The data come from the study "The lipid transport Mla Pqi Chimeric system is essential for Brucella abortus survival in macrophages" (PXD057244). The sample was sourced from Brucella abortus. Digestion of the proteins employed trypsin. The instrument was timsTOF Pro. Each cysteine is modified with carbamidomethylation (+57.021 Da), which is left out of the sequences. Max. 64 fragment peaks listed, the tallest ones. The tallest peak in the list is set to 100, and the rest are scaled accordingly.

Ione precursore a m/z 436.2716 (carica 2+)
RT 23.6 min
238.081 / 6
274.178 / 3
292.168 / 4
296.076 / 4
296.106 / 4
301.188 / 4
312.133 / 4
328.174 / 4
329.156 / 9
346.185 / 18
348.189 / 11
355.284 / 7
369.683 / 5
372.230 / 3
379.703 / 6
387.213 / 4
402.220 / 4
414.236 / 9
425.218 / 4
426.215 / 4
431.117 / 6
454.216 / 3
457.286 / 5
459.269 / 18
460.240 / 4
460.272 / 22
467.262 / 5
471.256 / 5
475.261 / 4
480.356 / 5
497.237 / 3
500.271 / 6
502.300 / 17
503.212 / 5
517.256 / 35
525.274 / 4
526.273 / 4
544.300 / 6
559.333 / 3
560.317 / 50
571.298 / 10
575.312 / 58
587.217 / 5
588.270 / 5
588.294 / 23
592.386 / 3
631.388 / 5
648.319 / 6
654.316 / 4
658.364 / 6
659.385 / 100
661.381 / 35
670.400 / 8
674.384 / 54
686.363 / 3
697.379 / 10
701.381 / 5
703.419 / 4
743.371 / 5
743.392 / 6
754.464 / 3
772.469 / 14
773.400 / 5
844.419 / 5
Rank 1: VIVTIGNR (prob. 99%)
Modifications: none
Source protein: Uncharacterized protein (BruAb1_0078, Q57FT8)
Protein positions: 96-103
Observed mass: 870.529 Da
Residues the ladder does not order: G6-R8
Assigned peaks: {"y6": 659.39, "y5": 560.32, "y3": 346.19, "y4": 459.27, "y7": 772.47, "y3-NH3": 329.16, "y3-H2O": 328.17, "y7-H2O": 754.46}